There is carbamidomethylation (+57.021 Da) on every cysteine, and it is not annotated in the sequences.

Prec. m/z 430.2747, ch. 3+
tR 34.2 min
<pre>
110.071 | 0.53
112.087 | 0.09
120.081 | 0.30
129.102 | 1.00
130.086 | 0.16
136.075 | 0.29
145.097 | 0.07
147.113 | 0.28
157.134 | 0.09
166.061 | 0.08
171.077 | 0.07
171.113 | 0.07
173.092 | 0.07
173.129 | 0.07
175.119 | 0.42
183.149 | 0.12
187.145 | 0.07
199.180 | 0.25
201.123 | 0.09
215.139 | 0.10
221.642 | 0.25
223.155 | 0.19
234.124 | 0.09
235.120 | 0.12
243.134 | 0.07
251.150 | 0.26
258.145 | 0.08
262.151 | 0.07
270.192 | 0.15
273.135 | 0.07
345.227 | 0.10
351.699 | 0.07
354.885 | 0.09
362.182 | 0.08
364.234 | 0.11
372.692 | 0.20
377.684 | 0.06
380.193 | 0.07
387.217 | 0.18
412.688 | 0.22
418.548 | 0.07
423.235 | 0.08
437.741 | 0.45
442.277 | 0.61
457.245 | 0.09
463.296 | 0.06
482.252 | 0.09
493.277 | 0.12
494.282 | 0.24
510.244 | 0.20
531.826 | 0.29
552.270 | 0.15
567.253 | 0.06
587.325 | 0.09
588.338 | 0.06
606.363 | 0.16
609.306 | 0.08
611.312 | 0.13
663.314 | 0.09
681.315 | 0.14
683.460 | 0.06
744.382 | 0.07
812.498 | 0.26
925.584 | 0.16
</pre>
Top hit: LIHLEIKPAVR
Confidence: 99%
Lower-ranked matches: none
Mods: none | Elemental formula: C60H105N17O14 | Monoisotopic mass: 1287.8027 Da | Mass error: -0.3 ppm | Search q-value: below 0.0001
Peak annotations:
175.119 → y1
345.227 → y3
442.277 → y4
221.642 → y4++
683.460 → y6
812.498 → y7
925.584 → y8
463.296 → y8++
531.826 → y9++
354.885 → y9+++
364.234 → b3
606.363 → b5
199.180 → a2
362.182 → internal HLE-H2O
380.193 → internal HLE
493.277 → internal IHLE
110.071 → H immonium
112.087 → R-NH3 immonium

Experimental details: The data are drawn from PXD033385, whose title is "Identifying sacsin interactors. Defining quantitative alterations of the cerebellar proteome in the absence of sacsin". Species listed for the study: Homo sapiens and Mus musculus. Sample details: strain: C57BL/6; material: cerebellum; genotype: Sacs knockout; extract: whole tissue lysate (8 M urea); method: Orbitrap Exploris 480. Protease used: trypsin. For these spectra the fragmentation method was HCD.